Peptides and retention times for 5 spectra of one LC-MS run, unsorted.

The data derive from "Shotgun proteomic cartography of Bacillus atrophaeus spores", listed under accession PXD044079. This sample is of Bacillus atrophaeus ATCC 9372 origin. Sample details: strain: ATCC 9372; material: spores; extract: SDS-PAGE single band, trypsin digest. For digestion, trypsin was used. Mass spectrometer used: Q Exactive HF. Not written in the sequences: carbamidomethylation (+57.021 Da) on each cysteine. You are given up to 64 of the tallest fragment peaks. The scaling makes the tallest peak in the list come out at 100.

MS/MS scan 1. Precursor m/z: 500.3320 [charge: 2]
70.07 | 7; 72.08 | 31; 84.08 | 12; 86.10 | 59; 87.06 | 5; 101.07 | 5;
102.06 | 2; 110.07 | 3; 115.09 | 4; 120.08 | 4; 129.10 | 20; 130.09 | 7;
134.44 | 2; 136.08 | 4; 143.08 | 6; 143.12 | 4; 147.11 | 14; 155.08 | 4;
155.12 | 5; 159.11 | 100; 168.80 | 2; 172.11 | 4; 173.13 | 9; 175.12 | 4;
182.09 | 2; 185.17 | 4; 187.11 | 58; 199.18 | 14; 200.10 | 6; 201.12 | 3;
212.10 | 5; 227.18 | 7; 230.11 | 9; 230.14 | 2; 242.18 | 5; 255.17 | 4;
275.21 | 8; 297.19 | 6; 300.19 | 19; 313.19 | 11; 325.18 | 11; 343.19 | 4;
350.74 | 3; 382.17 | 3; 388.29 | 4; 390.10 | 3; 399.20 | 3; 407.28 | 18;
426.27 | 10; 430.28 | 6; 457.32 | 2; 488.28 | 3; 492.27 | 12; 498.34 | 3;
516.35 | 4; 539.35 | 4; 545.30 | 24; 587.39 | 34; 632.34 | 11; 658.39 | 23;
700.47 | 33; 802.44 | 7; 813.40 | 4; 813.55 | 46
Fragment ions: 147.11 = y1+, 275.21 = y2+, 388.29 = y3+, 516.35 = y4+, 587.39 = y5+, 700.47 = y6+, 350.74 = y6++, 813.55 = y7+, 407.28 = y7++, 187.11 = b2+, 300.19 = b3+, 129.10 = y1-H2O+, 130.09 = y1-NH3+, 498.34 = y4-H2O+, 159.11 = a2+, 172.11 = int. AQ-CO, 199.18 = int. LL-CO, 200.10 = int. AQ, 227.18 = int. LL, 242.18 = int. IK, 313.19 = int. LAQ, 426.27 = int. LLAQ, 72.08 = imm. V, 84.08 = imm. K-NH3, 86.10 = imm. L/I, 101.07 = imm. Q
ID: SVLLAQIKK
Match probability: 99%
Close rivals: n/a
Apparently also in the isolation window: AASIIGGANVK/2 at m/z 500.79, with 143.08 = b2+, 230.11 = b3+, 488.28 = y5+, 545.30 = y6+, 658.39 = y7+
Recorded at 46.8 min

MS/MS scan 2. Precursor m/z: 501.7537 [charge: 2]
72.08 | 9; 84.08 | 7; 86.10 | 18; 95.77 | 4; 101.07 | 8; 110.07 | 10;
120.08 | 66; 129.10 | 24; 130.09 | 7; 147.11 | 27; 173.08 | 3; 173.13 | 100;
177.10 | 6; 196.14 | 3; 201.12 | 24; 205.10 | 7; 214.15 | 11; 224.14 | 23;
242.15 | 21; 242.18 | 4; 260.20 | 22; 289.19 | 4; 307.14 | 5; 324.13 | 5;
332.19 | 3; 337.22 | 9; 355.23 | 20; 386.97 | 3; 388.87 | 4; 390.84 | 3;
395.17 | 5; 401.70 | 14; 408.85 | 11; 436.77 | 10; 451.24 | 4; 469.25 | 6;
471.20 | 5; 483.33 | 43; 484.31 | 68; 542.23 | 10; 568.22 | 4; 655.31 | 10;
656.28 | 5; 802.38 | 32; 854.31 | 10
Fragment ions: 147.11 = y1+, 332.19 = y3+, 469.25 = y4+, 655.31 = y6+, 802.38 = y7+, 401.70 = y7++, 451.24 = y8++, 201.12 = b2+, 129.10 = y1-H2O+, 130.09 = y1-NH3+, 173.13 = a2+, 177.10 = int. FG-CO, 205.10 = int. FG, 324.13 = int. GEH, 395.17 = int. GEHA, 471.20 = int. FGEH, 72.08 = imm. V, 84.08 = imm. K-NH3, 110.07 = imm. H, 120.08 = imm. F
ID: TVFGEHANK
Match probability: 99%
Close rivals: n/a
Recorded at 18.6 min

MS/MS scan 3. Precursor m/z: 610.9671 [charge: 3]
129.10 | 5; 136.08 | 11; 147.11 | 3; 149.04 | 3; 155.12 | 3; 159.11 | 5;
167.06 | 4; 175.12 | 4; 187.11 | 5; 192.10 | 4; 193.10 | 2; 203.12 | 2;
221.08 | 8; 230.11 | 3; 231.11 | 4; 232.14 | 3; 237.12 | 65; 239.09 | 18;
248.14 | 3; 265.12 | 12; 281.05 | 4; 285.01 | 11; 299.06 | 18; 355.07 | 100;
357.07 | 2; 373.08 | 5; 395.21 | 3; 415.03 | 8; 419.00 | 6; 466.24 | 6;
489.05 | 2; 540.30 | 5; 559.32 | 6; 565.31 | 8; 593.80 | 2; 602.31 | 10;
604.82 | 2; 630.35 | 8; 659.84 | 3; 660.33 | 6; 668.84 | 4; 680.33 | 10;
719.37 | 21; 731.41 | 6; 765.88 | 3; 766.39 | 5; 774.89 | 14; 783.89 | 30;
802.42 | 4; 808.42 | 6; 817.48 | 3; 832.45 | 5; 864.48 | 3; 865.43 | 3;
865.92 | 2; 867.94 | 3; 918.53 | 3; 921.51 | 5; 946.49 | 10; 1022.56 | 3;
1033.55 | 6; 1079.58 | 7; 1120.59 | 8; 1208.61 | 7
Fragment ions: 175.12 = y1+, 232.14 = y2+, 395.21 = y3+, 466.24 = y4+, 565.31 = y5+, 680.33 = y6+, 808.42 = y7+, 921.51 = y8+, 1022.56 = y9+, 1079.58 = y10+, 540.30 = y10++, 1208.61 = y11+, 604.82 = y11++, 668.84 = y12++, 719.37 = y13++, 783.89 = y14++, 865.43 = y15++, 265.12 = b2+, 659.84 = y12-H2O++, 660.33 = y12-NH3++, 774.89 = y14-H2O++, 237.12 = a2+, 230.11 = int. TQ, 136.08 = imm. Y
ID: TYETQEGTLKDVAYGR
Match probability: 99%
Close rivals: n/a
Recorded at 59.8 min

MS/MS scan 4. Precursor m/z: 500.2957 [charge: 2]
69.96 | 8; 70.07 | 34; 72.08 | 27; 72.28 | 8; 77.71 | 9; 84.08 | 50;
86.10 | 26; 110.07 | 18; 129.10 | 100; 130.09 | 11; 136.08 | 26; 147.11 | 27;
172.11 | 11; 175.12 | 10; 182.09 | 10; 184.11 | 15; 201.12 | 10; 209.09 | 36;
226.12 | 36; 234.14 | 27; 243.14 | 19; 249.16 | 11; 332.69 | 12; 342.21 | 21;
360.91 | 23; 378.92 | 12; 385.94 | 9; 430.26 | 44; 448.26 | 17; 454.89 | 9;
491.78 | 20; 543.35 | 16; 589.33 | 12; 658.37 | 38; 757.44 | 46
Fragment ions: 147.11 = y1+, 234.14 = y2+, 430.26 = y4+, 543.35 = y5+, 658.37 = y6+, 757.44 = y7+, 243.14 = b2+, 342.21 = b3+, 129.10 = y1-H2O+, 130.09 = y1-NH3+, 226.12 = b2-NH3+, 491.78 = prec-NH3++, 70.07 = imm. P, 72.08 = imm. V, 84.08 = imm. K-NH3, 86.10 = imm. L/I
ID: NKVDLPVSK
Match probability: 99%
Close rivals: n/a
Recorded at 32.4 min

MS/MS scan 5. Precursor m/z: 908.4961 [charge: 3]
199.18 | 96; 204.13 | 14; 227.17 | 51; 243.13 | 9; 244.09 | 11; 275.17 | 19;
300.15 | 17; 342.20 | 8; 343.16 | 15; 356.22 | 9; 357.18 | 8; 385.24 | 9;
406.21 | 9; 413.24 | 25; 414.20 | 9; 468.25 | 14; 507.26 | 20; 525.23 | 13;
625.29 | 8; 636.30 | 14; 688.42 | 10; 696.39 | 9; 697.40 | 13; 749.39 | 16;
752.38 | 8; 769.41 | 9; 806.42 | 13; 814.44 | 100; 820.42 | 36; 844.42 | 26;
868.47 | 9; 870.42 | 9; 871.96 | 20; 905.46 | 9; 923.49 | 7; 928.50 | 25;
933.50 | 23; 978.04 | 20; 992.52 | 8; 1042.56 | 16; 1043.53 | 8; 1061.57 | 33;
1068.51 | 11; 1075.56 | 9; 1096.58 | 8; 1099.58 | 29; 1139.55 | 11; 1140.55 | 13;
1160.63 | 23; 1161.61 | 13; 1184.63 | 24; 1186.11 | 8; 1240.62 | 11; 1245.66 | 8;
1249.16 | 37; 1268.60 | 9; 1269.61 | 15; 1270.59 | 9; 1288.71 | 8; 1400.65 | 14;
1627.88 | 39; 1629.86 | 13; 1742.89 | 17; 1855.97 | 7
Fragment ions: 204.13 = y2+, 275.17 = y3+, 406.21 = y4+, 507.26 = y5+, 636.30 = y6+, 749.39 = y7+, 820.42 = y8+, 933.50 = y9+, 1061.57 = y10+, 1160.63 = y11+, 1288.71 = y12+, 1627.88 = y15+, 814.44 = y15++, 1742.89 = y16+, 871.96 = y16++, 1855.97 = y17+, 928.50 = y17++, 978.04 = y18++, 1042.56 = y19++, 1099.58 = y20++, 1184.63 = y22++, 1249.16 = y23++, 227.17 = b2+, 356.22 = b3+, 413.24 = b4+, 769.41 = b7+, 868.47 = b8+, 1096.58 = b10+, 1240.62 = y23-NH3++, 752.38 = b7-NH3+, 199.18 = a2+, 385.24 = a4+, 243.13 = int. IE, 244.09 = int. NE, 300.15 = int. IEG, 342.20 = int. EVI, 343.16 = int. NEV, 357.18 = int. LNE, 414.20 = int. EGLN
ID: IIEGLNEVIDPNQKVQIALETMAGK
Match probability: 99%
Close rivals: n/a
Recorded at 113.4 min